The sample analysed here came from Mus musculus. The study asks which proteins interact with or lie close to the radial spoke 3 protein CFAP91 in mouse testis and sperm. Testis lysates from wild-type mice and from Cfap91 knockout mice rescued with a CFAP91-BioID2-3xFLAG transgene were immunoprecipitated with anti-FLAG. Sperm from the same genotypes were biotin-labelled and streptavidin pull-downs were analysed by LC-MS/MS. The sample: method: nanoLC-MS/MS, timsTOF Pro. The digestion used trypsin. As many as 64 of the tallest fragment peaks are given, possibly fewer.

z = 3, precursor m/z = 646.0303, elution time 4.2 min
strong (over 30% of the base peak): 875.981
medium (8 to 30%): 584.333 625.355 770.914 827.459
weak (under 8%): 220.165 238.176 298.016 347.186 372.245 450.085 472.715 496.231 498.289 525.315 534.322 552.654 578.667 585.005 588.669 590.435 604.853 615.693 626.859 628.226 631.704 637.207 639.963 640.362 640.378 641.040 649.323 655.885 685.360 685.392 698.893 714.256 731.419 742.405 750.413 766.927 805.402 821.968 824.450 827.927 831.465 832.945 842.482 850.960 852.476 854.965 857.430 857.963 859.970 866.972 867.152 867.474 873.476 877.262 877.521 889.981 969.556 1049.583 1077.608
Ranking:
#1 (cam)-KPLGSSTAAPQRPIATQR | weak
#2 K(cam)PLGSSTAAPQRPIATQR | very weak
Localization is not certain.
Observed mass: 1935.069 Da
Explained peaks (best match):
* 685.392 = y6
* 969.556 = y8
* 604.853 = y11 2+
* 698.893 = y13 2+
* 742.405 = y14 2+
* 770.914 = y15 2+
* 827.459 = y16 2+
* 875.981 = y17 2+
* 731.419 = b14 2+
* 766.927 = b15 2+
* 1049.583 = y9-NH3
* 866.972 = y17-H2O 2+
* 867.474 = y17-NH3 2+
* 640.362 = precursor-NH3 3+